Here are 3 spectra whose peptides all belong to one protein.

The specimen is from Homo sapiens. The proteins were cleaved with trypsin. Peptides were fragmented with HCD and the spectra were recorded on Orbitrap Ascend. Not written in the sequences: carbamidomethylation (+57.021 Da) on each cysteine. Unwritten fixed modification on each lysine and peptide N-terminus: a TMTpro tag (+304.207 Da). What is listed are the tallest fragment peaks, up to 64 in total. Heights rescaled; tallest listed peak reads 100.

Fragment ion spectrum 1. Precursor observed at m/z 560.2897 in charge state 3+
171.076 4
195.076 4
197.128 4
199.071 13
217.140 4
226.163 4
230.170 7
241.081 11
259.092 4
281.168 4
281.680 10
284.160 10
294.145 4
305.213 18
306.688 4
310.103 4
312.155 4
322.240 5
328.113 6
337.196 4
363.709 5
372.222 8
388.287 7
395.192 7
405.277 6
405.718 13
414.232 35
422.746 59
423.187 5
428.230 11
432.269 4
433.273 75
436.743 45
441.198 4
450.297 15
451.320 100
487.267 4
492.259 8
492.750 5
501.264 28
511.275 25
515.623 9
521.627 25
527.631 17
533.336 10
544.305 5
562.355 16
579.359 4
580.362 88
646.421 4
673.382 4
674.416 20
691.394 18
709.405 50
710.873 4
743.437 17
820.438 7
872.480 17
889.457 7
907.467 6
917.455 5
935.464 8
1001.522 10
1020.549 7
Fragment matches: 451.320 is y1; 226.163 is y1++; 580.362 is y2; 709.405 is y3; 433.273 is b1; 674.416 is b3; 562.355 is y2-H2O; 281.680 is y2-H2O++; 691.394 is y3-H2O; 820.438 is y4-H2O; 907.467 is y5-H3PO4; 1020.549 is y6-H3PO4; 544.305 is b2-NH3; 743.437 is b4-H3PO4; 872.480 is b5-H3PO4; 1001.522 is b6-H3PO4; 405.277 is a1; 533.336 is a2; 646.421 is a3; 527.631 is precursor-H3PO4+++; 241.081 is internal EE-H2O; 259.092 is internal EE; 305.213 is whole tag
Plausible peptides: {"QQLS[+79.9663]EEEK": "99%"}

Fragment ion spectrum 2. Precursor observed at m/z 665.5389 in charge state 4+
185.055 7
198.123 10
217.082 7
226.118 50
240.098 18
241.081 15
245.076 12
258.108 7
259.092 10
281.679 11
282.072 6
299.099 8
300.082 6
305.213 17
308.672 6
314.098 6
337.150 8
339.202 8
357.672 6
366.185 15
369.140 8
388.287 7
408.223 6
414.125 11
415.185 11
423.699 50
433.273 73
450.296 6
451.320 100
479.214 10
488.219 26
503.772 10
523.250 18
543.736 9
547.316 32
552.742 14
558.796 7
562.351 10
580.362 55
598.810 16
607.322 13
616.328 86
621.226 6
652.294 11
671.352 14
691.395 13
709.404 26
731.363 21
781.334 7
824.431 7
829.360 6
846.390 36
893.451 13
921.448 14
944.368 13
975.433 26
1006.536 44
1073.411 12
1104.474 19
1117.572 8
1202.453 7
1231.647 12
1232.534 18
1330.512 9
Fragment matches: 451.320 is y1; 580.362 is y2; 709.404 is y3; 824.431 is y4; 433.273 is b1; 547.316 is b2; 944.368 is b5; 1073.411 is b6; 1202.453 is b7; 1330.512 is b8; 562.351 is y2-H2O; 281.679 is y2-H2O++; 691.395 is y3-H2O; 893.451 is y5-H3PO4; 1006.536 is y6-H3PO4; 503.772 is y6-H3PO4++; 1231.647 is y8-H3PO4; 731.363 is b4-H3PO4; 846.390 is b5-H3PO4; 975.433 is b6-H3PO4; 1104.474 is b7-H3PO4; 1232.534 is b8-H3PO4; 198.123 is internal QP-CO; 217.082 is internal DE-CO; 226.118 is internal QP; 240.098 is internal EQ-H2O; 241.081 is internal EE-H2O; 245.076 is internal DE; 258.108 is internal EQ; 259.092 is internal EE; 339.202 is internal PQL; 621.226 is internal PQLS[+79.9663]D; 305.213 is whole tag
Plausible peptides: {"QNS[+79.9663]DDEEQPQLS[+79.9663]DEEK": "99%"}

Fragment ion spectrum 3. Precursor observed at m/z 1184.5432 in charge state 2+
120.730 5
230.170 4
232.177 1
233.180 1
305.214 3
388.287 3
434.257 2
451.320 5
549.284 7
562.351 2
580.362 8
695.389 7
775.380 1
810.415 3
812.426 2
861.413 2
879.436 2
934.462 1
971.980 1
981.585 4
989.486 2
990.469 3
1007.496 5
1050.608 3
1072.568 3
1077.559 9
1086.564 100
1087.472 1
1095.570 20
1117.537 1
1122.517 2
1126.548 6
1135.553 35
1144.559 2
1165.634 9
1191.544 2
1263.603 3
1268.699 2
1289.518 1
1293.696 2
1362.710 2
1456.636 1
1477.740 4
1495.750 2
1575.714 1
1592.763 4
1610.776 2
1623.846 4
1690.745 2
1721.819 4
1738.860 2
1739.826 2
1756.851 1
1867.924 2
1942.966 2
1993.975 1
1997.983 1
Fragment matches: 451.320 is y1; 580.362 is y2; 695.389 is y3; 810.415 is y4; 434.257 is b1; 549.284 is b2; 981.585 is b3; 1263.603 is b5; 562.351 is y2-H2O; 879.436 is y5-H3PO4; 1007.496 is y6-H3PO4; 1122.517 is y7-H3PO4; 1289.518 is y8-H3PO4; 1721.819 is y9-H3PO4; 861.413 is y9-H3PO4++; 1050.608 is b4-H3PO4; 1165.634 is b5-H3PO4; 1293.696 is b6-H3PO4; 1575.714 is b8-H3PO4; 1690.745 is b9-H3PO4; 1135.553 is precursor-H3PO4++; 305.214 is whole tag
Plausible peptides: {"EDKS[+79.9663]DQS[+79.9663]DDEK": "99%"}

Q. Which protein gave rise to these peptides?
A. RNA polymerase-associated protein LEO1 (LEO1, Q8WVC0).

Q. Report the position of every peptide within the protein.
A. EDKSDQSDDEK (148-158), QQLSEEEK (202-209), QNSDDEEQPQLSDEEK (227-242).

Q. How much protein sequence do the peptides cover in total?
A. In residues: 35 of 666, or 5%.